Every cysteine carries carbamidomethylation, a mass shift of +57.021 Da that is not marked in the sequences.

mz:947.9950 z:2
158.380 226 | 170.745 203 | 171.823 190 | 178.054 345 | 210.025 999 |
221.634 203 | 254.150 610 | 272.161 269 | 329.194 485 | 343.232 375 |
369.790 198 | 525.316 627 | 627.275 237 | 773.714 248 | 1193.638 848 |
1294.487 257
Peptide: ASIVMEAPSSFHIPVPGR (low)
Measured neutral mass: 1893.975 Da
Ion assignments:
y3 329.194
y5 525.316
y11 1193.638
b3 272.161
b3-H2O 254.150

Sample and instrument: The study's record names Leishmania tarentolae and Trypanosoma cruzi cruzi. The protease used was trypsin. Instrument: Q Exactive, HCD.